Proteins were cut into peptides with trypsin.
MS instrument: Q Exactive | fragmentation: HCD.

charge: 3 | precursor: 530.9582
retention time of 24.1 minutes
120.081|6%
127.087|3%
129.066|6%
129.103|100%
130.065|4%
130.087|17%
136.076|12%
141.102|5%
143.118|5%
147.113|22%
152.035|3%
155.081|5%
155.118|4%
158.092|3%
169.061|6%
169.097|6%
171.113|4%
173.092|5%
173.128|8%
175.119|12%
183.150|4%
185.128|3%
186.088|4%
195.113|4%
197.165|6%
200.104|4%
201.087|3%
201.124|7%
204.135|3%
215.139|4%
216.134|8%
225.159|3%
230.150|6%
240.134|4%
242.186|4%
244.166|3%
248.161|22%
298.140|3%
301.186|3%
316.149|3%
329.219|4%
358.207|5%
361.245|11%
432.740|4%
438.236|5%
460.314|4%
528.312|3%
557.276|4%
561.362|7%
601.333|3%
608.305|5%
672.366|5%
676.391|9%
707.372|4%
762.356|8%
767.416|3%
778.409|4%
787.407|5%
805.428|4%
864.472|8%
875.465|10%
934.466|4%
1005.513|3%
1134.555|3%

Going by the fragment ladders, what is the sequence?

The uncharged mass of the precursor at m/z 530.9582 (3+) is 1589.853 Da.

y series, read from the C-terminus, starting from water plus a proton (19.018):
y1 147.113: +128.095 = K
y2 248.161: +101.048 = T
y3 361.245: +113.084 = L/I
y4 460.314: +99.069 = V
y5 561.362: +101.048 = T
y6 676.391: +115.029 = D
y7 805.428: +129.037 = E
y9 1005.513: +200.085 = maybe A + E; order not shown
y10 1134.555: +129.042 = E
From the final y ion to the whole peptide (MH+): 456.31 = an open gap

Reading from the N-terminal end, the b series starts at a proton (1.007):
b2 242.186: +241.179 = maybe K + L/I; order not shown
b3 329.219: +87.033 = S

Joining the ladders at b 329.219 and y 1134.555: 128.09 = K

Partial sequence: (241.179 Da)SKE(200.085 Da)EDTVLTK. I and L are not distinguished.

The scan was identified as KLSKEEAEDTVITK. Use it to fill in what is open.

241.179 = KL (calculated 241.179)
200.085 = EA (calculated 200.080)
Total: 1589.851 Da calculated, 1589.853 Da from the precursor.

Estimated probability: 99%
Ion assignments: 129.103 -> y1-H2O; 130.087 -> y1-NH3; 147.113 -> y1; 225.159 -> b2-NH3; 230.150 -> y2-H2O; 242.186 -> b2; 248.161 -> y2; 298.140 -> internal DTV-H2O; 316.149 -> internal DTV; 329.219 -> b3; 358.207 -> b6^2; 361.245 -> y3; 460.314 -> y4; 557.276 -> b10-H2O^2; 561.362 -> y5; 676.391 -> y6; 805.428 -> y7; 1005.513 -> y9; 1134.555 -> y10